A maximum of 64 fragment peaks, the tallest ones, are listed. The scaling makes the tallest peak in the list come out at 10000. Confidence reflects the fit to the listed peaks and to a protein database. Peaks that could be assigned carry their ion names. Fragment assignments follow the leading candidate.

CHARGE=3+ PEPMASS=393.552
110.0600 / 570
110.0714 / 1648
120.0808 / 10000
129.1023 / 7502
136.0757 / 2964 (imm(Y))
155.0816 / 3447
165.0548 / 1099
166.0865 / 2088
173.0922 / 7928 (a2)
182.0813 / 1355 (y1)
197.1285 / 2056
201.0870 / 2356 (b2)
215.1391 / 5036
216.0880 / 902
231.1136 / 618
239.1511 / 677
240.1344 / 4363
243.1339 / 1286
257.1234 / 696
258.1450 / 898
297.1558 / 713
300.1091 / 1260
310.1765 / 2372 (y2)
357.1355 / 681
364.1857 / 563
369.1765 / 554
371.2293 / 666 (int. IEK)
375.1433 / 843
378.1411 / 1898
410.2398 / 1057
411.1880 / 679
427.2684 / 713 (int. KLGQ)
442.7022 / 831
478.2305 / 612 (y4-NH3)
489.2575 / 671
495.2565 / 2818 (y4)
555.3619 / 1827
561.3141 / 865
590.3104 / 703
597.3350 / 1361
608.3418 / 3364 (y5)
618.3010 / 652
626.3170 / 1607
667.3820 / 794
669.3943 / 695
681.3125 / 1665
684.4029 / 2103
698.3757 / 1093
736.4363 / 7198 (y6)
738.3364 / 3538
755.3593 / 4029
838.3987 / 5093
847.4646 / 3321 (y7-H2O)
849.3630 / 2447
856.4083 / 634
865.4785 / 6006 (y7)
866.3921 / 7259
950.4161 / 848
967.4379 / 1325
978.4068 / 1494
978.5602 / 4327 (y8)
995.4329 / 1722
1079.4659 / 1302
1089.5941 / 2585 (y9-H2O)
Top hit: AEIEKLGQKY - secure
Calculated monoisotopic mass: 1177.6343 Da; Source protein: rRNA-processing protein FCF1 homolog (FCF1, Q9Y324); Position in protein: 108-117; Species: Homo sapiens

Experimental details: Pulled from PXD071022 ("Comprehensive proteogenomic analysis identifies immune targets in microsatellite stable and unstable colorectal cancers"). The biological material was derived from Homo sapiens. The sample: material: primary tumor tissue (sigmoid colon); clinical group: colon adenocarcinoma; extract: HLA class I peptides (W6/32 immunoprecipitation). There was no protease digestion in this experiment. Spectra from Orbitrap Ascend.